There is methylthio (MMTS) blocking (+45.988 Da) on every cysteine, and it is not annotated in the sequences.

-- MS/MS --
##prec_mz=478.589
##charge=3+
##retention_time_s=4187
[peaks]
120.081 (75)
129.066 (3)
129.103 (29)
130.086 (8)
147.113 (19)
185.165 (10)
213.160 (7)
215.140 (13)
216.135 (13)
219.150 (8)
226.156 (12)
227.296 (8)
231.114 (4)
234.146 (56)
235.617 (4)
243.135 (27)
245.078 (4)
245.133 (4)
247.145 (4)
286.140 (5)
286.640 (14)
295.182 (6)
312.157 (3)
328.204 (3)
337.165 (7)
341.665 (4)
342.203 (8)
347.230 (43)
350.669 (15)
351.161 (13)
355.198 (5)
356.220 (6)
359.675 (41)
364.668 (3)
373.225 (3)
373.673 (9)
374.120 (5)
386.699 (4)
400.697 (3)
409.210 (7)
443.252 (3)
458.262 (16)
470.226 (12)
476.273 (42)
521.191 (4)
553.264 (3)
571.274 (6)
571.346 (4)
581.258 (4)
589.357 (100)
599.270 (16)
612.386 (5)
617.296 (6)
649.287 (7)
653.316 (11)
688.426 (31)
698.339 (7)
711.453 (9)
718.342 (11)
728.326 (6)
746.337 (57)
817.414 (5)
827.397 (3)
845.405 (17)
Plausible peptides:
#1 PKEDEFVLELSK (prob. 99%)
Chemical formula: C65H104N14O22
Monoisotopic mass: 1432.7450 Da
Explained intensity: 79%
Cleavages seen: 10 of 11
Observed mass: 1432.745 Da
Peak labels: 120.081 immonium F, 129.103 y1-H2O, 130.086 y1-NH3, 147.113 y1, 185.165 int VL-CO, 213.160 int VL, 215.140 int LE-CO, 216.135 y2-H2O, 219.150 int FV-CO, 226.156 b2, 234.146 y2, 235.617 b4^2, 243.135 int LE, 245.078 int ED, 247.145 int FV, 295.182 y5^2, 342.203 int VLE, 347.230 y3, 355.198 b3, 356.220 int LEL, 364.668 b6-H2O^2, 373.673 b6^2, 374.120 int EDE, 443.252 int LELS, 458.262 y4-H2O, 470.226 b4, 476.273 y4, 521.191 int EDEF, 571.274 a5, 571.346 y5-H2O, 581.258 b5-H2O, 589.357 y5, 599.270 b5, 688.426 y6, 718.342 a6, 728.326 b6-H2O, 746.337 b6, 817.414 a7, 827.397 b7-H2O, 845.405 b7

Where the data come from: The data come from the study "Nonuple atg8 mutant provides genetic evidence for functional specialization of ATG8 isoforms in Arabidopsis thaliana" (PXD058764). This sample is of Arabidopsis thaliana origin. The sample: strain: Col-0; material: seedlings, 7-day-old; extract: streptavidin pull-down of biotinylated proteins, on-bead trypsin digest. The digestion used trypsin. Fragmentation was carried out by HCD, with Orbitrap Exploris 480 as the instrument.